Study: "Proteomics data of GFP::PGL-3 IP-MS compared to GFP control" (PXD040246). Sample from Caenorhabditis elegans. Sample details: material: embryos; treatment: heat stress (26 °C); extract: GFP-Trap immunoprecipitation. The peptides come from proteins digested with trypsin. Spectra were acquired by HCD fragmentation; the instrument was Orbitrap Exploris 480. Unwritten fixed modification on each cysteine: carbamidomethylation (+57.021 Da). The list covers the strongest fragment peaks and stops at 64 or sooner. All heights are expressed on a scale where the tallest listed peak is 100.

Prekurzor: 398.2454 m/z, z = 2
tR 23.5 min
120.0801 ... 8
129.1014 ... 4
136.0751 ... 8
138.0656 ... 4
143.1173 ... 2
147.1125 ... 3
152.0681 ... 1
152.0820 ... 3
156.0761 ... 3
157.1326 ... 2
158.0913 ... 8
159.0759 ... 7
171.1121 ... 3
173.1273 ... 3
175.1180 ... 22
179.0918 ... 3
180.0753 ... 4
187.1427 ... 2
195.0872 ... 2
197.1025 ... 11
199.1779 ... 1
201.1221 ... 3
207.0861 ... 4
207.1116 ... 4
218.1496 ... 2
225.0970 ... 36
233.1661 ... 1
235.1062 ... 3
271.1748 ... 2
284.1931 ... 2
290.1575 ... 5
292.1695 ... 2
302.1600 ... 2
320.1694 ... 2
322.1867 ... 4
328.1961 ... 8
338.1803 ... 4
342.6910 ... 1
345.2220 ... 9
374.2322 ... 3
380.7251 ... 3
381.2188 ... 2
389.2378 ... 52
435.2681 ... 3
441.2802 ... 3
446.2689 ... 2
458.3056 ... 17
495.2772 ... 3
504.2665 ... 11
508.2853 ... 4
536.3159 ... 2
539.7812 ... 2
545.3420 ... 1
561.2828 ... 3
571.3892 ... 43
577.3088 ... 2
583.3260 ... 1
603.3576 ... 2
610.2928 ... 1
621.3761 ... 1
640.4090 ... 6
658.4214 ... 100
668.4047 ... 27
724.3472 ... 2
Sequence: HSLIGLR, 0.99
Modifications: none
Molecular formula: C35H62N12O9
Theoretical neutral mass: 794.4763 Da
Error: -0.0 ppm
Matched intensity: 70%
Cleavages seen: 6 of 6
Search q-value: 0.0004
Protein match: Nucleoporin_N domain-containing protein (npp-8, Q95Y15)
Location: 739-745
Taxon: Caenorhabditis elegans
Neutral mass: 794.476 Da
Identified fragments:
143.1173: internal IG-CO
158.0913: y1-NH3
171.1121: internal IG
173.1273: internal SL-CO
175.1180: y1
197.1025: a2
201.1221: internal SL
207.0861: b2-H2O
225.0970: b2
271.1748: y2-NH3
284.1931: internal LIG
320.1694: b3-H2O
328.1961: y3-NH3
338.1803: b3
345.2220: y3
389.2378: prec-H2O 2+
441.2802: y4-NH3
458.3056: y4
508.2853: b5
571.3892: y5
603.3576: b6-H2O
640.4090: y6-H2O
658.4214: y6